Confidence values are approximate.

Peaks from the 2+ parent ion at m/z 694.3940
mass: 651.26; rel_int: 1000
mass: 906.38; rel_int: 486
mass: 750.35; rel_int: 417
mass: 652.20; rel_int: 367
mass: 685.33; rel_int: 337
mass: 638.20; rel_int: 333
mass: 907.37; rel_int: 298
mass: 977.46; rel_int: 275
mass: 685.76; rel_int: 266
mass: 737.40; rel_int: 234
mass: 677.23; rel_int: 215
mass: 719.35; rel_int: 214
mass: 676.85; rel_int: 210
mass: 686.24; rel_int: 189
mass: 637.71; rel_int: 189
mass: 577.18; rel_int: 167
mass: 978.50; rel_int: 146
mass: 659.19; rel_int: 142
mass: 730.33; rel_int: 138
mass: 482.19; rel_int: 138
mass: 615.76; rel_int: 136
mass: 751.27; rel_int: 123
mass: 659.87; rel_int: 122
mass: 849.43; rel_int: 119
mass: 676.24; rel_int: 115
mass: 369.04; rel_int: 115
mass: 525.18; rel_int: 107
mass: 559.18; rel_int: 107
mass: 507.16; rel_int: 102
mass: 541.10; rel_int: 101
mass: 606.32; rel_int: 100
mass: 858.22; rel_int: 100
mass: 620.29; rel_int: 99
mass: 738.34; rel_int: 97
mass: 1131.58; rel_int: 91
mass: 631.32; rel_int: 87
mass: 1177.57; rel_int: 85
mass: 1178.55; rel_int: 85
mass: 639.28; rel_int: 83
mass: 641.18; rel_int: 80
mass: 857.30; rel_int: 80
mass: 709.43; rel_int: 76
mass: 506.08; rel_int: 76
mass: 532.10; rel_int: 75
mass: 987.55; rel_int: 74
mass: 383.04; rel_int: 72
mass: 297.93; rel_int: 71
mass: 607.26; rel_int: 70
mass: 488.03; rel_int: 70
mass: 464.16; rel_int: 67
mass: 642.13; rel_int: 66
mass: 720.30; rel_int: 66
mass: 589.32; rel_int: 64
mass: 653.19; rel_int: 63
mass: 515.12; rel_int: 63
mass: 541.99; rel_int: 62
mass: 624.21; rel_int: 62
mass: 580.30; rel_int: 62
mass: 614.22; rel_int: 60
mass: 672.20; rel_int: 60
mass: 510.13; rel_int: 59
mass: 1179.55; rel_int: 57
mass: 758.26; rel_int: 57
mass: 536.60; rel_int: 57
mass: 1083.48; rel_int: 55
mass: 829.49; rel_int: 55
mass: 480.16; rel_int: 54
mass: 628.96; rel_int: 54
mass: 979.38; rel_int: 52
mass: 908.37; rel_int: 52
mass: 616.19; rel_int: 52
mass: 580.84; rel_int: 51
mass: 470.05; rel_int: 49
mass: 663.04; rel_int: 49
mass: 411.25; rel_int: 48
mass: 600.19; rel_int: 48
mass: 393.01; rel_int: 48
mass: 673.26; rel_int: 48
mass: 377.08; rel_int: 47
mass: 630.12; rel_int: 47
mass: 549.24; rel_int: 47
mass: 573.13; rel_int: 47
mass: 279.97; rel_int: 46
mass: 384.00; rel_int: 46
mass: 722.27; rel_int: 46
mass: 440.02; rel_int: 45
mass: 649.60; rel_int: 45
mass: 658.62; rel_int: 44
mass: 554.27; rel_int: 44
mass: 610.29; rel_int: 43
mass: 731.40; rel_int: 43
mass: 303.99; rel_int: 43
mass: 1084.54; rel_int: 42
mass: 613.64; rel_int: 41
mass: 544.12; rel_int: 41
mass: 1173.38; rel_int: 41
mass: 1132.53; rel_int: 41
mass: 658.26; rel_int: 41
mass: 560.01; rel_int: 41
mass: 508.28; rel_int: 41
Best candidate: LPSIAGVVPGQHGR
Estimated probability: 99%
Mods: none | Chemical formula: C61H102N20O17 | Theoretical neutral mass: 1386.7732 Da | Precursor error: +0.2 ppm | Explained intensity: 46% | Cleavages seen: 9 of 13 | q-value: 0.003 | Precursor neutral mass: 1386.773 Da | Residues the ladder does not order: S3-I4, G10-Q11, H12-R14
Ion assignments:
* 369.04 = y3
* 411.25 = b4
* 464.16 = b5-H2O
* 480.16 = y4-NH3
* 482.19 = b5
* 554.27 = y5
* 610.29 = a7
* 620.29 = b7-H2O
* 637.71 = y13(2+)
* 651.26 = y6
* 652.20 = y6+i
* 685.33 = p-H2O(2+)
* 709.43 = a8
* 719.35 = b8-H2O
* 720.30 = b8-H2O+i
* 737.40 = b8
* 738.34 = b8+i
* 750.35 = y7
* 751.27 = y7+i
* 849.43 = y8
* 906.38 = y9
* 907.37 = y9+i
* 977.46 = y10
* 978.50 = y10+i
* 1177.57 = y12

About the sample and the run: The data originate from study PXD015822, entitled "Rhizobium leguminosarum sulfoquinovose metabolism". Sample from Rhizobium cf. leguminosarum. Recorded for this sample: material: whole cell lysate; treatment: sulfoquinovose. The digest was prepared with trypsin. Fragmentation: CID; instrument: LTQ Orbitrap Elite. Fragments were measured at unit resolution, so match them within 0.5 m/z.